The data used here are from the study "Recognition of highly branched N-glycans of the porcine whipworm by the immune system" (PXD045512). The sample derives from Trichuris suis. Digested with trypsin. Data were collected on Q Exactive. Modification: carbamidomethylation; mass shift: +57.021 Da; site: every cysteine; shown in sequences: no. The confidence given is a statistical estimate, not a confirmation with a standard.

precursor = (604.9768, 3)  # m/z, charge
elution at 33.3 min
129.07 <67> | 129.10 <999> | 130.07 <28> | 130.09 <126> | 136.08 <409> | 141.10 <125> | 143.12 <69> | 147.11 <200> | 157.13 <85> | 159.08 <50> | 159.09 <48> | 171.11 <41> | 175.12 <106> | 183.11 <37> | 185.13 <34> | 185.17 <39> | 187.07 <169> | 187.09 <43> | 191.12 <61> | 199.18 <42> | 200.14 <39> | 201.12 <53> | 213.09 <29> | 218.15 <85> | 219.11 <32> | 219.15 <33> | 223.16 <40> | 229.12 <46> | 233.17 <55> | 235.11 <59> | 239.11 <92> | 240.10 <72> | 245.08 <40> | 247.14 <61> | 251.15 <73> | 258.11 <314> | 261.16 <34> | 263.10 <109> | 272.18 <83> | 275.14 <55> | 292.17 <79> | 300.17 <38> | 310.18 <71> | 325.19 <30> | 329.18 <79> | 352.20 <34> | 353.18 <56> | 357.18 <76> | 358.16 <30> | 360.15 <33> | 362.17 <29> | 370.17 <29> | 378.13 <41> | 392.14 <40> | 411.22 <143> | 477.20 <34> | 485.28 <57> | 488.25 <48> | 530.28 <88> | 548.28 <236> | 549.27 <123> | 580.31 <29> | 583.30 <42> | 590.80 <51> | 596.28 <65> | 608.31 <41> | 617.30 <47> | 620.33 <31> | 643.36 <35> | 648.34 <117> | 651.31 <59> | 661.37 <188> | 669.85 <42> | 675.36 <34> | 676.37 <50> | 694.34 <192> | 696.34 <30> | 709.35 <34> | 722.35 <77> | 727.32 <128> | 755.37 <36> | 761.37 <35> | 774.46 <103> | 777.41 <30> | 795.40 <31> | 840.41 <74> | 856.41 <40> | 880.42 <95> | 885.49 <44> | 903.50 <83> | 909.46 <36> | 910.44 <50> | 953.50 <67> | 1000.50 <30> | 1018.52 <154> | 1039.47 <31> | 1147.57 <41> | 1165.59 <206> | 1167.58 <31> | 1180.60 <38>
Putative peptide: YKGEAVFDELLHTYK
Confidence: firm
Mass error: -0.5 ppm
Explained intensity: 53%
Bonds covered: 11 of 14
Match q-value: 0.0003
Neutral mass: 1811.909 Da
Marked peaks: {"y1-18": 129.10, "y1-17": 130.09, "Y immonium": 136.08, "y1": 147.11, "int GEA-18": 240.10, "int GEA": 258.11, "b5(2+)": 275.14, "b2": 292.17, "y2": 310.18, "int LHT": 352.20, "int GEAV": 357.18, "int DEL": 358.16, "int VFD": 362.17, "int FDE": 392.14, "y3": 411.22, "y4-18": 530.28, "y4": 548.28, "b5": 549.27, "y9(2+)": 583.30, "y5-18": 643.36, "b6": 648.34, "y5": 661.37, "y13(2+)": 761.37, "y6": 774.46, "b7": 795.40, "y7-18": 885.49, "y7": 903.50, "b8": 910.44, "y8-18": 1000.50, "y8": 1018.52, "b9": 1039.47, "y9-18": 1147.57, "y9": 1165.59}